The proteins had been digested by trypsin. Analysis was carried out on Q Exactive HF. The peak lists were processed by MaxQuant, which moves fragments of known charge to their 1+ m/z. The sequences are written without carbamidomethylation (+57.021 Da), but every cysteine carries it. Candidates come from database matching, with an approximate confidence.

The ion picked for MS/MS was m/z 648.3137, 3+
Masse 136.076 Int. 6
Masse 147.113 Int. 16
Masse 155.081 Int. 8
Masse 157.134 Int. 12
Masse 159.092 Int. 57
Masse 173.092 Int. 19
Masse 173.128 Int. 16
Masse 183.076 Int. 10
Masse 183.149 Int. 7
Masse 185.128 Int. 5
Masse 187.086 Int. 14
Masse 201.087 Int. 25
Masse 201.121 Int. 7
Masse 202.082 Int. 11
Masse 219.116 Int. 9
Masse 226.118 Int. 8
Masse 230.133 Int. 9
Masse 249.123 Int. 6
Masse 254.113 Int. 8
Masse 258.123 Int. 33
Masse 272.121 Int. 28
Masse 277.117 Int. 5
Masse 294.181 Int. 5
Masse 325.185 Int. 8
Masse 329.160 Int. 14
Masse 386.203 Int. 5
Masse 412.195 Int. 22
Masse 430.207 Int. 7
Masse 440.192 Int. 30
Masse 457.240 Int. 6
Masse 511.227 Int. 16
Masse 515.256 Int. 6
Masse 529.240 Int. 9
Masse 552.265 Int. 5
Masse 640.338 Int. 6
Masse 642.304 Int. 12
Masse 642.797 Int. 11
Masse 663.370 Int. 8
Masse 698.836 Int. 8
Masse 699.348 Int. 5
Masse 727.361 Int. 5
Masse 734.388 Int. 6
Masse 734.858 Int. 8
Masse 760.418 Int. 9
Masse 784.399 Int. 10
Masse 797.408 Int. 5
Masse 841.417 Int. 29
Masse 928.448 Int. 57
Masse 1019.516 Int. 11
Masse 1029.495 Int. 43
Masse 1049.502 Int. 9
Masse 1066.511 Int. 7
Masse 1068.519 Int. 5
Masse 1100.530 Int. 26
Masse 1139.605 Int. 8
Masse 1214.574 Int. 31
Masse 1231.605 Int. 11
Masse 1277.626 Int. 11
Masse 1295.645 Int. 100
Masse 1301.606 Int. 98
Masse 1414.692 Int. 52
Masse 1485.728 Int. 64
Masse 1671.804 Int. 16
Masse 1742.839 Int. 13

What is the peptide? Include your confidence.
EAAWAISNATSGGSHDQIK (prob. 99%)

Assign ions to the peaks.
147.113 (y1); 157.134 (internal AI-CO); 159.092 (imm(W)); 173.092 (a2); 173.128 (internal IS-CO); 183.076 (b2-H2O); 185.128 (internal AI); 201.087 (b2); 201.121 (internal IS); 202.082 (internal SN); 254.113 (b3-H2O); 258.123 (internal AW); 272.121 (b3); 329.160 (internal AAW); 386.203 (internal AISN); 440.192 (b4-H2O); 511.227 (b5-H2O); 515.256 (y10^2); 529.240 (b5); 640.338 (y5); 642.304 (p-H2O^3); 642.797 (y13-NH3^2); 698.836 (y14-H2O^2); 734.858 (y15-NH3^2); 784.399 (y7); 841.417 (y8); 928.448 (y9); 1029.495 (y10); 1100.530 (y11); 1214.574 (y12); 1301.606 (y13); 1414.692 (y14); 1485.728 (y15); 1671.804 (y16); 1742.839 (y17)